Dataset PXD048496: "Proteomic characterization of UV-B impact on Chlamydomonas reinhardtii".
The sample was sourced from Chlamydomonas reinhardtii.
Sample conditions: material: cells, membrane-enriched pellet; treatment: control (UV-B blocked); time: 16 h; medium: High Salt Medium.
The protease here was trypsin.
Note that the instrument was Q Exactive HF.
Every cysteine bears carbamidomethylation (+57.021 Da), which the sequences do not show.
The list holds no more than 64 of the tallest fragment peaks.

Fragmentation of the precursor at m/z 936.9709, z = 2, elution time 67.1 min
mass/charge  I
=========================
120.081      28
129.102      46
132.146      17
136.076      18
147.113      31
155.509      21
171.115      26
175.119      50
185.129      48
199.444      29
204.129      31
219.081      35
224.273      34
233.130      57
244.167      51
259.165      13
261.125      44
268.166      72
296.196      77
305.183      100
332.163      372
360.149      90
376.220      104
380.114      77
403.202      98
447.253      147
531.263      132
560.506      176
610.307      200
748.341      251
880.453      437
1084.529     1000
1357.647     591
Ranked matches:
1. LAM(+15.99)IACLGFAAQYAATGK (near certain)
PTMs: oxidation on M3
Calculated mass: 1871.9274 Da
Bond coverage: 9 of 17
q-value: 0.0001
Measured neutral mass: 1871.927 Da
Residues the ladder does not order: L1-A2, I4-A5, C6-L7, G8-F9, A10-Y13, T16-G17
Annotated peaks: 120.081 [imm F] | 129.102 [y1-H2O] | 136.076 [imm Y] | 147.113 [y1] | 171.115 [internal-LG] | 185.129 [b2] | 219.081 [internal-AM(+15.99)] | 233.130 [internal-M(+15.99)I-CO] | 261.125 [internal-M(+15.99)I] | 268.166 [b3-CH4SO] | 305.183 [y3] | 332.163 [b3] | 376.220 [y4] | 403.202 [internal-AM(+15.99)IA] | 447.253 [y5] | 880.453 [y9] | 1084.529 [y11] | 1357.647 [y13]